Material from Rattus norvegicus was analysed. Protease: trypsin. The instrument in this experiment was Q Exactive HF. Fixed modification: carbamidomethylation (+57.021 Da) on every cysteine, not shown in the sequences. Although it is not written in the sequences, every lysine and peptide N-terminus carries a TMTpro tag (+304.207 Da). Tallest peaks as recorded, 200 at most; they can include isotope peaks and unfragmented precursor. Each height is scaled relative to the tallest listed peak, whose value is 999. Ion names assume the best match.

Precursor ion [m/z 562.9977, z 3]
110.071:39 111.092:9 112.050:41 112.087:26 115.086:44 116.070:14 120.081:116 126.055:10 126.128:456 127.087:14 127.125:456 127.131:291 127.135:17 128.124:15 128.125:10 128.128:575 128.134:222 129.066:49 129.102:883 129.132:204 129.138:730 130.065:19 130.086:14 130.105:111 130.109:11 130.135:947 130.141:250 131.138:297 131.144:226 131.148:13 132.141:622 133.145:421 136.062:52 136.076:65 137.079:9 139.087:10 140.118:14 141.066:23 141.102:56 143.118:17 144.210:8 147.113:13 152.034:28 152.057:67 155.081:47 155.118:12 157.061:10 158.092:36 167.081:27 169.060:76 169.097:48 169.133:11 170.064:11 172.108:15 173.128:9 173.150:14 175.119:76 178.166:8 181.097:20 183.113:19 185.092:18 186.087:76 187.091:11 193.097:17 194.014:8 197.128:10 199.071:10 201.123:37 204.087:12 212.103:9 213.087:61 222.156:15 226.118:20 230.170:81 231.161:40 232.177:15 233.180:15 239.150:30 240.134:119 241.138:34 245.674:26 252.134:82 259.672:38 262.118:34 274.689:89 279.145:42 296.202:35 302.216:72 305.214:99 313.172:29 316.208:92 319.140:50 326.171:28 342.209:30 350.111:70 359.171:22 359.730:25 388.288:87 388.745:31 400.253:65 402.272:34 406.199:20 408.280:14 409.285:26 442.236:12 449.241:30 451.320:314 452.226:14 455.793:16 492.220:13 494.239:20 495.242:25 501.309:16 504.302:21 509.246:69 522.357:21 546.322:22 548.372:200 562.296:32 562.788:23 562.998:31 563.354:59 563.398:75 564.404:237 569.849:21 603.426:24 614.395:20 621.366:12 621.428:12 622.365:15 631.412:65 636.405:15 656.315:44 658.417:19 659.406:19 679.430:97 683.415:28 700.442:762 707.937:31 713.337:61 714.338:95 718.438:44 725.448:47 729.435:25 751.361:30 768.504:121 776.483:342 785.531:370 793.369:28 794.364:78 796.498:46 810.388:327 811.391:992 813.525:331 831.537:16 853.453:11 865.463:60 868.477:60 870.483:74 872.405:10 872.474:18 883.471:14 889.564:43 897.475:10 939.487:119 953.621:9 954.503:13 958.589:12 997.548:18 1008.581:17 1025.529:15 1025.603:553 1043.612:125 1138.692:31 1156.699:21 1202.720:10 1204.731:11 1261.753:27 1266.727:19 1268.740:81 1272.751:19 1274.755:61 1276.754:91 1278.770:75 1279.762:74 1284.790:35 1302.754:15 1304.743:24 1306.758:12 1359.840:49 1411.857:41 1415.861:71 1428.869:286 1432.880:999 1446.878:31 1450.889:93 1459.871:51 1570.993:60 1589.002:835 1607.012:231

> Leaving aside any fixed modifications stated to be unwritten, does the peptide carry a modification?
Yes: phosphorylation on S4.

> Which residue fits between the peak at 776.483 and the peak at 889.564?
The spacing of 113.081 matches leucine or isoleucine (L/I), whose residue mass is 113.084.

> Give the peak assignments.
* 451.320 = y1 +K
* 679.430 = y3 +DI
* 776.483 = y4 +P
* 388.745 = y4++
* 889.564 = y5 +L
* 231.161 = b1++ +R
* 259.672 = b2++ +G
* 958.589 = y6-H3PO4
* 501.309 = b2-NH3
* 614.395 = b3-NH3
* 700.442 = b4-H3PO4
* 813.525 = b5-H3PO4
* 455.793 = b6-H3PO4++
* 1025.603 = b7-H3PO4
* 1138.692 = b8-H3PO4
* 569.849 = b8-H3PO4++
* 603.426 = a3
* 562.998 = parent+++
* 326.171 = internal LPD
* 112.087 = R-NH3 immonium
* 305.214 = cleaved tag
* 126.128 = reporter ion
* 127.125 = reporter ion
* 127.131 = reporter ion
* 127.135 = reporter ion
* 128.124 = reporter ion
* 128.125 = reporter ion
* 128.128 = reporter ion
* 128.134 = reporter ion
* 129.132 = reporter ion
* 129.138 = reporter ion
* 130.135 = reporter ion
* 130.141 = reporter ion
* 131.138 = reporter ion
* 131.144 = reporter ion
* 131.148 = reporter ion
* 132.141 = reporter ion
* 133.145 = reporter ion

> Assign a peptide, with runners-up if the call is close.
RGLS[+79.9663]LPDIK (confidence 99%)

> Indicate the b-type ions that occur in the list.
b1 and b2.